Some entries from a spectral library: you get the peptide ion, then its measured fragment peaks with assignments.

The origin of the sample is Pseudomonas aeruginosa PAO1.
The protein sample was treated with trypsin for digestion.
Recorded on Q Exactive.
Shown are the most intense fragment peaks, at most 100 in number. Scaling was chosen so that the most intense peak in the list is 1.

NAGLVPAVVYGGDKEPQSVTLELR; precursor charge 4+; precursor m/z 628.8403
{157.133, 0.02}
{158.092, 0.19} "a2"
{159.076, 0.03}
{159.092, 0.03}
{169.061, 0.05} "b2-NH3"
{169.097, 0.21} "int(PA)"
{171.112, 0.04} "int(GL)"
{173.093, 0.02}
{175.119, 0.13} "y1"
{185.164, 0.03}
{186.087, 0.32} "b2"
{187.071, 0.11}
{187.144, 0.05} "int(TL-CO)"
{195.113, 0.02}
{197.128, 0.04} "int(VP)"
{199.179, 0.02}
{201.123, 0.06} "int(VT)"
{213.156, 0.02}
{215.139, 0.02} "int(TL)"
{221.091, 0.04} "int(YG)"
{221.128, 0.03}
{226.118, 0.15} "int(PQ)"
{229.117, 0.03}
{235.143, 0.05} "int(VY-CO)"
{240.133, 0.04}
{243.109, 0.28} "b3"
{244.108, 0.02}
{244.131, 0.03} "int(DK)"
{249.159, 0.03}
{263.138, 0.02} "int(VY)"
{268.166, 0.26} "int(VPA)"
{270.181, 0.04} "int(GLV)"
{277.118, 0.03}
{278.113, 0.03} "int(YGG)"
{283.139, 0.03}
{288.202, 0.30} "y2"
{301.152, 0.03} "int(GDK)"
{328.199, 0.04} "a4"
{339.165, 0.03} "b4-NH3"
{339.240, 0.09}
{340.162, 0.05}
{356.191, 0.29} "b4"
{358.169, 0.09} "int(GGDK)"
{367.233, 0.11} "int(GLVP)"
{393.140, 0.05} "int(YGGD)"
{410.238, 0.04}
{412.180, 0.04}
{417.246, 0.11} "y3"
{427.265, 0.04} "a5"
{438.234, 0.09} "b5-NH3"
{453.245, 0.03}
{455.261, 0.33} "b5"
{469.203, 0.13}
{487.213, 0.25}
{521.233, 0.04}
{530.328, 0.12} "y4"
{535.281, 0.03} "b6-NH3"
{570.840, 0.03}
{571.353, 0.03}
{606.325, 0.04} "b7-NH3"
{619.874, 0.04}
{623.354, 0.20} "b7"
{631.374, 0.35} "y5"
{632.264, 0.09}
{647.347, 0.05}
{650.271, 0.17}
{655.392, 0.04}
{655.896, 0.04}
{705.390, 0.12} "b8-NH3"
{711.938, 0.03}
{712.437, 0.06} "y6-H2O"
{722.414, 0.14} "b8"
{730.438, 0.10} "y6"
{739.365, 0.03}
{748.393, 0.05}
{764.901, 0.20} "y14 2+"
{800.907, 0.04}
{817.475, 0.28} "y7"
{821.478, 0.06} "b9"
{846.438, 0.20} "y15 2+"
{846.933, 0.31} "y15 2+ 13C"
{849.416, 0.04}
{852.442, 0.05}
{895.969, 0.09} "y16 2+"
{896.468, 0.16} "y16 2+ 13C"
{934.475, 0.05}
{946.529, 0.04}
{971.543, 0.05}
{972.554, 0.05}
{1024.581, 0.04} "y9-H2O"
{1030.051, 0.11}
{1042.586, 1.00} "y9"
{1171.628, 0.16} "y10"
Assignment confidence: 99%